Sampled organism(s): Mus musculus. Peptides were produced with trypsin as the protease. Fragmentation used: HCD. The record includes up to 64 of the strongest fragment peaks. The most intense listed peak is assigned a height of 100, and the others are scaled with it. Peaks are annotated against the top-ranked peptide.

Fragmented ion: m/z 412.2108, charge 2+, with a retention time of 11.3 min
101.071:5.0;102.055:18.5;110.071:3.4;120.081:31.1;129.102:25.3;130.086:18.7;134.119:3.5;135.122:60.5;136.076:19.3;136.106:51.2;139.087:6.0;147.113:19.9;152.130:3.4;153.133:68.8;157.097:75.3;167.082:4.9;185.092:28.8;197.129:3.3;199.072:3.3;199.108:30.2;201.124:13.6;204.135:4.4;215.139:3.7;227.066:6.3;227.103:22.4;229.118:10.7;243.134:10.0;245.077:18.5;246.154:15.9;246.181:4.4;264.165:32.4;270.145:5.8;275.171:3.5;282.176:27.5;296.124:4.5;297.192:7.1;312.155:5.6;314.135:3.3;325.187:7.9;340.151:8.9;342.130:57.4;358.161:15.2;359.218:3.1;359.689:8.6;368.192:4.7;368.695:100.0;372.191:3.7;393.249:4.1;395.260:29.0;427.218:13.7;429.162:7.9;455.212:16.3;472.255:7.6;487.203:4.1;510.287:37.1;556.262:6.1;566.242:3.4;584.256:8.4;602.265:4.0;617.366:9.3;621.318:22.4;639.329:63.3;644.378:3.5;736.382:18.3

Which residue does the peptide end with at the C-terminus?
K, lysine.

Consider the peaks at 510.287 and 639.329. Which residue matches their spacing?
The difference is 129.042, which corresponds to glutamate (E), residue mass 129.043.

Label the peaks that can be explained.
153.133: y1
282.176: y2
395.260: y3
510.287: y4
639.329: y5
736.382: y6
368.695: y6^2
185.092: b2
314.135: b3
429.162: b4
135.122: y1-H2O
136.106: y1-NH3
264.165: y2-H2O
621.318: y5-H2O
359.689: y6-H2O^2
167.082: b2-H2O
296.124: b3-H2O
157.097: a2
199.108: internal PE-CO
201.124: internal DL-CO
215.139: internal LE-CO
227.066: internal ED-H2O
227.103: internal PE
229.118: internal DL
243.134: internal LE
245.077: internal ED
340.151: internal EDL-H2O
342.130: internal PED
358.161: internal EDL
455.212: internal PEDL
487.203: internal EDLE
584.256: internal PEDLE
102.055: imm E

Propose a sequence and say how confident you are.
SPEDLEK(+6), probability 99%

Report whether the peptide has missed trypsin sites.
Zero missed sites.

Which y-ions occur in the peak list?
y1, y2, y3, y4, y5 and y6.